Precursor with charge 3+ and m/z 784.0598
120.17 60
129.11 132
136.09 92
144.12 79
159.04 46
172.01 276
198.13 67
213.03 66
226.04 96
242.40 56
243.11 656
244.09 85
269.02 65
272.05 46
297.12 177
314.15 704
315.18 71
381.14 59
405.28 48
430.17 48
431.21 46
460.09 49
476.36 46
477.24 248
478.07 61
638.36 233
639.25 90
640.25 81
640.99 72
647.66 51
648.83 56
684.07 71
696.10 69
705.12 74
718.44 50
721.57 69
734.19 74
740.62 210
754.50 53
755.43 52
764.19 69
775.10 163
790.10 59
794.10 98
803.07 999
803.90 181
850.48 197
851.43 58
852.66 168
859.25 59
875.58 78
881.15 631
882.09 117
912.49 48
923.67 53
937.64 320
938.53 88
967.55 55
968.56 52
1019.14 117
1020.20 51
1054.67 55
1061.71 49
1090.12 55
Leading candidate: (+43.01)-QAAYIGVPVEGPFKPDHYRY, probability 0.90
PTMs: carbamylation on the N-terminus | Precursor error: +1.4 ppm | Explained intensity: 64% | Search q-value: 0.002 | Neutral mass: 2349.158 Da | Order not fixed by the main ion series: V9-K14, P15-D16, H17-Y20
Peaks accounted for: y4 at 638.36, y6 at 850.48, y12^2 at 754.50, y13^2 at 803.07, y14^2 at 852.66, y15^2 at 881.15, y16^2 at 937.64, y17^2 at 1019.14, y19^2 at 1090.12, b1 at 172.01, b2 at 243.11, b3 at 314.15, b4 at 477.24, y13-18^2 at 794.10, b2-17 at 226.04, b3-17 at 297.12, a1 at 144.12, imm. F at 120.17, imm. Y at 136.09, b4 13C at 478.07, y4 13C at 639.25, y6 13C at 851.43

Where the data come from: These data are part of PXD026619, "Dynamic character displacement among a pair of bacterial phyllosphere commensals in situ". Species listed for the study: Rhizobium sp. Leaf68 and Sphingomonas sp. Leaf257. Cleaved with trypsin. The fragmentation method was HCD, and the measurements were made on Orbitrap Fusion. Fragment m/z values are accurate only to about 0.5.